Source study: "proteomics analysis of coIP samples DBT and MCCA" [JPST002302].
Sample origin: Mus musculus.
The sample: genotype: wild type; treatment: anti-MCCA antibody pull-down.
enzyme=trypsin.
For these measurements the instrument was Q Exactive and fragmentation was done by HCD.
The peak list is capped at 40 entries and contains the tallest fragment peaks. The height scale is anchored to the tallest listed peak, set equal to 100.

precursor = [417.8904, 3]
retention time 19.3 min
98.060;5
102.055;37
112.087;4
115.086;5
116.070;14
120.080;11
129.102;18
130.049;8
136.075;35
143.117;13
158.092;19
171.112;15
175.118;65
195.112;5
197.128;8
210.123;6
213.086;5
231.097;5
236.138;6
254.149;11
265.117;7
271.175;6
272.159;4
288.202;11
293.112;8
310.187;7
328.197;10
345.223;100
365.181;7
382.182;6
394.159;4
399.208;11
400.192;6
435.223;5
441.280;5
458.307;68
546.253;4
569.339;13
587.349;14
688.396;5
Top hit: [Acetyl]-TKYETELGLR
Match probability: 0.90
Runners-up: none close
Modifications: acetylation on the N-terminus
Formula: C55H90N14O19
Error: -1.0 ppm
Intensity explained: 82%
Source protein: Keratin, type I cuticular Ha1 (Krt31, Q61765)
Precursor neutral mass: 1250.649 Da
Assigned peaks:
98.060;5 (?)
102.055;37 (imm. E)
112.087;4 (imm. R-NH3)
115.086;5 (?)
116.070;14 (a1)
120.080;11 (?)
129.102;18 (?)
130.049;8 (?)
136.075;35 (imm. Y)
143.117;13 (internal LG-CO)
158.092;19 (y1-NH3)
171.112;15 (internal LG)
175.118;65 (y1)
195.112;5 (?)
197.128;8 (?)
210.123;6 (?)
213.086;5 (internal ET-H2O)
231.097;5 (internal ET)
236.138;6 (?)
254.149;11 (b2-H2O)
265.117;7 (internal YE-CO)
271.175;6 (y2-NH3)
272.159;4 (b2)
288.202;11 (y2)
293.112;8 (internal YE)
310.187;7 (?)
328.197;10 (y3-NH3)
345.223;100 (y3)
365.181;7 (?)
382.182;6 (?)
394.159;4 (internal YET)
399.208;11 (?)
400.192;6 (?)
435.223;5 (b3)
441.280;5 (y4-NH3)
458.307;68 (y4)
546.253;4 (b4-H2O)
569.339;13 (y5-H2O)
587.349;14 (y5)
688.396;5 (y6)